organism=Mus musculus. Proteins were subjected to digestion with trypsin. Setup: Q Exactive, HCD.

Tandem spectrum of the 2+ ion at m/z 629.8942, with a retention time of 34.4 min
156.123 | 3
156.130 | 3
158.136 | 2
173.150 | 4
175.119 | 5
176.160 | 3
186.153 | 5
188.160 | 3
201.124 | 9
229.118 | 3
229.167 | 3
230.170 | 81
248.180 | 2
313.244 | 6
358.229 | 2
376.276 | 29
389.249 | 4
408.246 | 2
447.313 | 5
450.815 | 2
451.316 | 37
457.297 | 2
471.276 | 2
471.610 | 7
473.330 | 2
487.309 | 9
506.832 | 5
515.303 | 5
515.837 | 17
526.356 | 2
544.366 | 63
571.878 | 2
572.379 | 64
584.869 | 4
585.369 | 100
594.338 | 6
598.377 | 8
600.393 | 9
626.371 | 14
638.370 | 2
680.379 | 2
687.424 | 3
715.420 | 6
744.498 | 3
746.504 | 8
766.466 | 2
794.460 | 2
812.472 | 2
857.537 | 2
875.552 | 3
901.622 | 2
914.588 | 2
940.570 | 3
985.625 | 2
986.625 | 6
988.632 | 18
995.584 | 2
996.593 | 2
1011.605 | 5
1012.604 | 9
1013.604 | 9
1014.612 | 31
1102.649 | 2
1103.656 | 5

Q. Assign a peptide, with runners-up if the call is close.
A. (ac)-ISK(tmt)DPAK(tmt) (confidence 0.95)

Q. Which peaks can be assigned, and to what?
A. 230.170 = cleaved tag, 376.276 = y1, 447.313 = y2, 526.356 = y3-18, 544.366 = y3, 600.393 = b3, 687.424 = a4, 715.420 = b4, 794.460 = b5-18, 812.472 = b5

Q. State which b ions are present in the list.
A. b3, b4 and b5.

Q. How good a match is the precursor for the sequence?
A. Theory gives m/z 629.8922; the error is then +3.2 ppm.

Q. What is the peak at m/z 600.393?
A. m/z 600.393 is identified as b3, representing the first 3 residues (ISK), charge 1+.